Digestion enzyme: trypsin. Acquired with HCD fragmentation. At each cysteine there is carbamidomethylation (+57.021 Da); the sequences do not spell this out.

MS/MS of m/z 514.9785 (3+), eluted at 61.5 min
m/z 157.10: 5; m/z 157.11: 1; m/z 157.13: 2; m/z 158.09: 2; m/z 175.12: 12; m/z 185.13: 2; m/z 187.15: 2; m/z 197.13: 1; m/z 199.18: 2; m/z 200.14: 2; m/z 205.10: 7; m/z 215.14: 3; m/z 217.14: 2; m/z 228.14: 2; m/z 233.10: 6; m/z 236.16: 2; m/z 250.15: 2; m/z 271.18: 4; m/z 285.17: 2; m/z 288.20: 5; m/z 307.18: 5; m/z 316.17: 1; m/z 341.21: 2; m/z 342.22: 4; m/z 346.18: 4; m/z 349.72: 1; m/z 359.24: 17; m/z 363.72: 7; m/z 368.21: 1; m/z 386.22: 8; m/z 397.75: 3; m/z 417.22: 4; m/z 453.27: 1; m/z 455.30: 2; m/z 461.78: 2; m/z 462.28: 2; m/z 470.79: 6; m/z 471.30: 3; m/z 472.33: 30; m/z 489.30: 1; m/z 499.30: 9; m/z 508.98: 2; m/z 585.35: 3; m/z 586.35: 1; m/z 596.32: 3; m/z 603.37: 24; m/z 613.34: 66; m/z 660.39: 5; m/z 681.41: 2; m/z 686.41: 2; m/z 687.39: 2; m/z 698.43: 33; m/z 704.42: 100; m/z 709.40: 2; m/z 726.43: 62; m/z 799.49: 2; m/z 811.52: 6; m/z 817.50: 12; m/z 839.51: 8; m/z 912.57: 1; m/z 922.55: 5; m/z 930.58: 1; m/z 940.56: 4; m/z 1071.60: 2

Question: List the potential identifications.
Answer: RQTLNLITMLAIR
Estimated probability: 0.99
Other possibilities: none in contention

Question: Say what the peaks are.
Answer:
* 157.11 = y1-H2O
* 157.13 = int(LA-CO)
* 158.09 = y1-NH3
* 175.12 = y1
* 185.13 = int(LA)
* 187.15 = int(TL-CO)
* 197.13 = int(TL-H2O)
* 200.14 = int(LN-CO)
* 205.10 = int(TM-CO)
* 215.14 = int(TL)
* 228.14 = int(LN)
* 233.10 = int(TM)
* 250.15 = b4 2+
* 271.18 = y2-NH3
* 285.17 = b2
* 288.20 = y2
* 307.18 = b5 2+
* 316.17 = int(MLA)
* 342.22 = y3-NH3
* 346.18 = int(ITM)
* 359.24 = y3
* 363.72 = b6 2+
* 368.21 = b3-H2O
* 386.22 = b3
* 417.22 = int(TMLA)
* 455.30 = y4-NH3
* 461.78 = b8-H2O 2+
* 462.28 = b8-NH3 2+
* 470.79 = b8 2+
* 472.33 = y4
* 499.30 = b4
* 508.98 = precursor-H2O 3+
* 585.35 = a5
* 586.35 = y5-NH3
* 596.32 = b5-NH3
* 603.37 = y5
* 613.34 = b5
* 686.41 = y6-H2O
* 687.39 = y6-NH3
* 698.43 = a6
* 704.42 = y6
* 709.40 = b6-NH3
* 726.43 = b6
* 799.49 = y7-H2O
* 811.52 = a7
* 817.50 = y7
* 839.51 = b7
* 912.57 = y8-H2O
* 922.55 = b8-H2O
* 930.58 = y8
* 940.56 = b8
* 1071.60 = b9

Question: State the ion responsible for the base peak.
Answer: m/z: 704.42 | Ion: y6 | Description: the last 6 residues (TMLAIR), charge 1+

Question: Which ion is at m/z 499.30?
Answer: That's b4 at m/z 499.30, in other words the first 4 residues (RQTL), charge 1+.